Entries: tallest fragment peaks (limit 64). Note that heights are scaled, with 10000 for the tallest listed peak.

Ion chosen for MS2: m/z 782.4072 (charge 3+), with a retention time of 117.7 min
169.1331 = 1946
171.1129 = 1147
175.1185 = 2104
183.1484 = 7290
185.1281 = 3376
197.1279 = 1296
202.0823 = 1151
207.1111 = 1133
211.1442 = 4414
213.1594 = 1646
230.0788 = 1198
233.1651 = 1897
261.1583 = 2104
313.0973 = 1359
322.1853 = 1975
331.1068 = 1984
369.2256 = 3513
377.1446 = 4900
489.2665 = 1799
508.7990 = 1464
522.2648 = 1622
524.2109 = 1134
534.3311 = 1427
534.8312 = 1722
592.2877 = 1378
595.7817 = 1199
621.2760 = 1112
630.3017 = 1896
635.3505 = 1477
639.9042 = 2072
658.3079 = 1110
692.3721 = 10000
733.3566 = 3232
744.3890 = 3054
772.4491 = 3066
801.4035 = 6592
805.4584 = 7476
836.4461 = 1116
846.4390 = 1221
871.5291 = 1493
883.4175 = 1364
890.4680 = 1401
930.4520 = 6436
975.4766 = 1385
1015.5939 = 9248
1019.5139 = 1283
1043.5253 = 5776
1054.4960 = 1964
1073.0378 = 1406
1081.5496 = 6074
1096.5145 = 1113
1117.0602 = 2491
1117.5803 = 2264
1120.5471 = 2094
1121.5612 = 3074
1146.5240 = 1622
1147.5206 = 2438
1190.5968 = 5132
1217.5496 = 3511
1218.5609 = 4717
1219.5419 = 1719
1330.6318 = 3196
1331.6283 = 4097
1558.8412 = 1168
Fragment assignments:
175.1185: y1
322.1853: y2
522.2648: y4
635.3505: y5
692.3721: y6
805.4584: y7
1015.5939: y9
836.4461: y14++
185.1281: b2
1217.5496: b11
1330.6318: b12
1218.5609: b11 M+1
1331.6283: b12 M+1
Likeliest peptide: IASDSSLNHEYLPILGLAEFR, probability 99%
Mods: none; Chemical formula: C106H165N27O33; Monoisotopic mass: 2344.2063 Da; Share of listed intensity explained: 31%; Bonds covered: 10 of 20; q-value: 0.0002; Organism: Cricetulus griseus; Precursor neutral mass: 2344.200 Da

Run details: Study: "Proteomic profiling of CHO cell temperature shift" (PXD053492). The analysed material came from Cricetulus griseus. Sample details: strain: CHO-K1 (monoclonal antibody producing); material: cells; medium: SFM-II; treatment: 37 °C (no shift). The proteins had been digested by trypsin. Fragment spectra were generated by HCD and measured on Orbitrap Eclipse.